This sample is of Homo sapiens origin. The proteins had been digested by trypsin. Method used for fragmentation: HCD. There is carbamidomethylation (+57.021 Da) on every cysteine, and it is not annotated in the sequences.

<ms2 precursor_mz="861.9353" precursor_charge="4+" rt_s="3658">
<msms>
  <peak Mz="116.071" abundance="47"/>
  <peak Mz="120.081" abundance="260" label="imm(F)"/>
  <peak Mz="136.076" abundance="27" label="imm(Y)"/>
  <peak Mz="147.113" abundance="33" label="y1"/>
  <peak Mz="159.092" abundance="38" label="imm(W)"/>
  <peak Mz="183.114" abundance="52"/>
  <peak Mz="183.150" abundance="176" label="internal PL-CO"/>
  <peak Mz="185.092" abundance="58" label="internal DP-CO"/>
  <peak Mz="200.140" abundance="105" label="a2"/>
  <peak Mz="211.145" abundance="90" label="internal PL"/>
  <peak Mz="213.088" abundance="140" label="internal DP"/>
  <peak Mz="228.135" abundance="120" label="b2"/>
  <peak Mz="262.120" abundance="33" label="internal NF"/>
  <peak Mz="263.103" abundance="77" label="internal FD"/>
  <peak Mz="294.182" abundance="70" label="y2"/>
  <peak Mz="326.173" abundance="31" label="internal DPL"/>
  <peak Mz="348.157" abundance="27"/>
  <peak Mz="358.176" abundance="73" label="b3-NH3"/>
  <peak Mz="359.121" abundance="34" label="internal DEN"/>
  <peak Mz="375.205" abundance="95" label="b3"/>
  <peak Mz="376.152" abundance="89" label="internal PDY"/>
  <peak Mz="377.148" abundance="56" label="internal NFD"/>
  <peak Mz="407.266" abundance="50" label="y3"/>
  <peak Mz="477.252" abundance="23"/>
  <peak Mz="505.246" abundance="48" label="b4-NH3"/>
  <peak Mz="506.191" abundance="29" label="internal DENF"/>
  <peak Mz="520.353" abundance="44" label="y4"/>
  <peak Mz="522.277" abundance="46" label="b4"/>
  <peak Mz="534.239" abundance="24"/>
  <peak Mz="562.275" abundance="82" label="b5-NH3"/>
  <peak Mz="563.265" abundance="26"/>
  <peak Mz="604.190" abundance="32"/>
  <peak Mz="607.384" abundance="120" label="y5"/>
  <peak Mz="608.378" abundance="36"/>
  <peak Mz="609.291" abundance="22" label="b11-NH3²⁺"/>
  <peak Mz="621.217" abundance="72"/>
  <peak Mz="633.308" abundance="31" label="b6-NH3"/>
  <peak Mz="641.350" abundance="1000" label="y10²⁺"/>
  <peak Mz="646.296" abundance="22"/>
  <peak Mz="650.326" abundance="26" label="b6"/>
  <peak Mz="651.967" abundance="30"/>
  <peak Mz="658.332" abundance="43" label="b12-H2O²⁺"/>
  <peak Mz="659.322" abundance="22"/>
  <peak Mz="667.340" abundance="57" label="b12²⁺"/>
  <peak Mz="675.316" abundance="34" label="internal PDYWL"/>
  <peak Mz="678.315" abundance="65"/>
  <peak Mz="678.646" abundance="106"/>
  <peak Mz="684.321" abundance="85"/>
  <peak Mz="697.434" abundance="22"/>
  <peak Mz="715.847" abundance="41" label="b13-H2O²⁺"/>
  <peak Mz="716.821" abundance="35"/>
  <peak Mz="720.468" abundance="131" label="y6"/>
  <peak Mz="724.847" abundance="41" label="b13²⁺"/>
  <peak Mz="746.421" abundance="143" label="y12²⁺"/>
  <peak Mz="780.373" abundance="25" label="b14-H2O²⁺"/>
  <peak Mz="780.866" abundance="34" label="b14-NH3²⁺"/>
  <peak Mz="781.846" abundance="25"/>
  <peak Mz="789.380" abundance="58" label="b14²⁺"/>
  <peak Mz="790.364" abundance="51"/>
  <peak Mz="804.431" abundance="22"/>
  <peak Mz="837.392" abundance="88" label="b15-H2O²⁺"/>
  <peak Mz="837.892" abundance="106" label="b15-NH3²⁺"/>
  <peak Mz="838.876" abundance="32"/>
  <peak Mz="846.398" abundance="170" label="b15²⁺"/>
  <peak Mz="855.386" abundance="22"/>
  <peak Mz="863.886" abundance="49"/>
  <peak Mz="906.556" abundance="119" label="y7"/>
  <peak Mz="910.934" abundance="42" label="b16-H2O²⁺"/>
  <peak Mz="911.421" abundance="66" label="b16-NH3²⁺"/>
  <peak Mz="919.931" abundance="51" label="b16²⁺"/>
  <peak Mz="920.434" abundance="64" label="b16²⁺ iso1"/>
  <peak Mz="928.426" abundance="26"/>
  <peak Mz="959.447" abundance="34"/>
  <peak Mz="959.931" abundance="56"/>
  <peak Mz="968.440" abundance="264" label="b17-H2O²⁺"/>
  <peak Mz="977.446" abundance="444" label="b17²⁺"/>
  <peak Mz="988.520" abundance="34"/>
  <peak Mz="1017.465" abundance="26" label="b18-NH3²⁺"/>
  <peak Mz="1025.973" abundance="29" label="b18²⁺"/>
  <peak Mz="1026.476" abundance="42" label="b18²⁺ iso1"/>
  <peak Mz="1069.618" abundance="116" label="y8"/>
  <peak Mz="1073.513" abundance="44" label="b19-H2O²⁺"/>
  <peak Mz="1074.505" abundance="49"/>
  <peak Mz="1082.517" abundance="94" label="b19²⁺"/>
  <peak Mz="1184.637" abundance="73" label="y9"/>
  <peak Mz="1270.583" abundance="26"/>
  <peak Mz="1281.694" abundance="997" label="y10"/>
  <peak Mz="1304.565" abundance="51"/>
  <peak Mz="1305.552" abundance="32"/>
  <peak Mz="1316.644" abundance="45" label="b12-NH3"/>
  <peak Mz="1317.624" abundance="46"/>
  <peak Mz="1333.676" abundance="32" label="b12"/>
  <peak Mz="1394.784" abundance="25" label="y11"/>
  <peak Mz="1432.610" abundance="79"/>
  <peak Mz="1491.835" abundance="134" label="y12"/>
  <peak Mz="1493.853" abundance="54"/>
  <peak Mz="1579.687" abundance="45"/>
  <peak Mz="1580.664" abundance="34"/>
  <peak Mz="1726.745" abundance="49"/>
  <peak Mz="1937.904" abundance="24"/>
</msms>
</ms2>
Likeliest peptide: QVFFGAGNYHLVDENFDPLPDYWLSLLFK [99%]
PTMs: none
Calculated mass: 3443.6867 Da
Precursor mass error: +7.4 ppm
Intensity explained: 81%
Backbone bonds with an ion: 21 of 28
Organism: Homo sapiens